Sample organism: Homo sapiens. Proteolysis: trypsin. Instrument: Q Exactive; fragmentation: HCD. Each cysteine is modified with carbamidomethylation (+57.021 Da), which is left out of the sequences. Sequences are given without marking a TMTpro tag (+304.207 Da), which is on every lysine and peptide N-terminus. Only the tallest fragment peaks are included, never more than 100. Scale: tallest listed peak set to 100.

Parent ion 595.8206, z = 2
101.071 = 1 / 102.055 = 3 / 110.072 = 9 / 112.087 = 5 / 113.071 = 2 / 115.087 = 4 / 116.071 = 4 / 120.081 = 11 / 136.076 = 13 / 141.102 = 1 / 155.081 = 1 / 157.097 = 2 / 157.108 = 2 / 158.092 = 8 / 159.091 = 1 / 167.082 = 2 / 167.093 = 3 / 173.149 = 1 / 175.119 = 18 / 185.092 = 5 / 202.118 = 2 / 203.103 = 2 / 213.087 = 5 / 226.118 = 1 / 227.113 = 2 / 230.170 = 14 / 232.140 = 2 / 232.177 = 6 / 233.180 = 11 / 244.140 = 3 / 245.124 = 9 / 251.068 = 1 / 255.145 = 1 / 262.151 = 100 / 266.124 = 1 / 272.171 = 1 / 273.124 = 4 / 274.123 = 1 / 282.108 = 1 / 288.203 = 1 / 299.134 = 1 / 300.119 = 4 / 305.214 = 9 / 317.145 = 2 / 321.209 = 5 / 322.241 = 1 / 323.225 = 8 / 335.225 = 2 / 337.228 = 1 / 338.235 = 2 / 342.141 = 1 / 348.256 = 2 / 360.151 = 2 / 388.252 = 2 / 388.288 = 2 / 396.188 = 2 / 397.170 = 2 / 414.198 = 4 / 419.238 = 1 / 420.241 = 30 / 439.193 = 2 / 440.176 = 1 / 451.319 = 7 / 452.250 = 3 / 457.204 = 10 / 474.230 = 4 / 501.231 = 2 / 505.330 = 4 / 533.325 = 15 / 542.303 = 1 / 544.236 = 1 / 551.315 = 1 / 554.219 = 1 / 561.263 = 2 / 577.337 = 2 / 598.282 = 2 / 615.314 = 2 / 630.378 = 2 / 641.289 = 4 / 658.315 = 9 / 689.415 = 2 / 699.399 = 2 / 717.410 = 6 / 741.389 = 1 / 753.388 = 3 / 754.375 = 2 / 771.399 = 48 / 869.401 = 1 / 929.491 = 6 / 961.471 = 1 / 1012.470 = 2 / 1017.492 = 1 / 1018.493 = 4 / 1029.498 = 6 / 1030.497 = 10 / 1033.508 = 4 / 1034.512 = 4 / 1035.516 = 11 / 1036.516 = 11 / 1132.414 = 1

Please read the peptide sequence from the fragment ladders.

At charge 2+, a precursor m/z of 595.8206 gives a neutral mass of 1189.627 Da.

The y ions, taken from the C-terminus, build up from water plus a proton (19.018):
y1 175.119: +156.101 = R
y2 262.151: +87.032 = S
y4 474.230: +212.079 = a gap that fits D + P (order open)
y5 561.263: +87.033 = S
y6 658.315: +97.052 = P
y7 771.399: +113.084 = L/I
From the final y ion to the full peptide (MH+): 419.23 = D with the terminal +304.21

b ions read from the N-terminal end; the starting point is a proton (1.007):
b1 420.241: +419.234 = D with the terminal +304.21
b2 533.325: +113.084 = L/I
b3 630.378: +97.053 = P
b4 717.410: +87.032 = S
b6 929.491: +212.081 = a gap that fits D + P (order open)
End of the b ladder to MH+ - H2O: 243.13 = a gap that fits R + S (order open)

From these steps alone: DLPS[gap 212.081]SR. Mass does not tell L from I, so L stands for either.

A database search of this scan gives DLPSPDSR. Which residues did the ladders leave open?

212.081 Da is PD, whose residues add up to 212.080.
Peptide mass: 1189.626 Da (calculated).

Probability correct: 99%
Fragment matches: 262.151 y2, 771.399 y7, 420.241 b1, 175.119 y1, 533.325 b2, 457.204 y4-NH3, 305.214 tag ion, 658.315 y6, 245.124 y2-NH3, 158.092 y1-NH3, 717.410 b4, 929.491 b6, 213.087 int(PD), 185.092 int(PS), 112.087 imm R-NH3, 474.230 y4, 300.119 int(SPD), 505.330 a2, 641.289 y6-NH3, 244.140 y2-H2O, 753.388 y7-H2O, 689.415 a4, 699.399 b4-H2O, 360.151 y3-NH3, 397.170 int(PSPD), 157.097 int(PS-CO), 754.375 y7-NH3, 630.378 b3, 157.108 y1-H2O, 561.263 y5, 167.082 int(PS-H2O), 544.236 y5-NH3, 282.108 int(SPD-H2O)